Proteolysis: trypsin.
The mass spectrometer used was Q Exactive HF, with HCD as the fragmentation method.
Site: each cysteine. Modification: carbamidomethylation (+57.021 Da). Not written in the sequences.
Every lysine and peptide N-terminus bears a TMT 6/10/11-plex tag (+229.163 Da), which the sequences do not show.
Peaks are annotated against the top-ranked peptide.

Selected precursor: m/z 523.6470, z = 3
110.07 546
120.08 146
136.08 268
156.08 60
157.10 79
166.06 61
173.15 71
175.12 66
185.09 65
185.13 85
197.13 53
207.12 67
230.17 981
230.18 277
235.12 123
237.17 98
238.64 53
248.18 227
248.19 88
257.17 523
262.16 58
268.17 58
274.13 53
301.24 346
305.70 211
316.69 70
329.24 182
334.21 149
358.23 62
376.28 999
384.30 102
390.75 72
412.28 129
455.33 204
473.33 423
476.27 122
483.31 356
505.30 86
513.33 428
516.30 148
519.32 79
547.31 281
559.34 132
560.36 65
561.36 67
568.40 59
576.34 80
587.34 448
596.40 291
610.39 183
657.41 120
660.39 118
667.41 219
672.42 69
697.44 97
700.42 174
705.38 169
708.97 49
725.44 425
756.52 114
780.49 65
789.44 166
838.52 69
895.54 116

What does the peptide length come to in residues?
10 residues in total.

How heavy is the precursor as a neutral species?
It comes to 1567.919 Da, via (m/z − 1.00728) × 3.

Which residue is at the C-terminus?
Lysine, i.e. K.

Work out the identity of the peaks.
376.28 is y1 +K; 513.33 is y2 +H; 257.17 is y2^2; 610.39 is y3 +P; 305.70 is y3^2; 667.41 is y4 +G; 334.21 is y4^2; 780.49 is y5 +L; 390.75 is y5^2; 329.24 is b1 +V; 476.27 is b2 +M(+15.99); 547.31 is b3 +A; 660.39 is b4 +L; 789.44 is b5 +E; 412.28 is b2-64; 483.31 is b3-64; 596.40 is b4-64; 725.44 is b5-64; 838.52 is b6-64; 895.54 is b7-64; 301.24 is a1; 519.32 is a3; 268.17 is LGP internal; 110.07 is immonium H; 230.17 is cleaved tag

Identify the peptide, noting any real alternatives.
{"VM(+15.99)ALELGPHK": "99%"}

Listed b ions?
b1, b2, b3, b4 and b5.

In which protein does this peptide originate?
L-xylulose reductase (DCXR, Q7Z4W1), residues 162 to 171.

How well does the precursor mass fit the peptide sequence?
The calculated value is m/z 523.6460, and the resulting error is +1.9 ppm.

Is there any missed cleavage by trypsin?
It has none.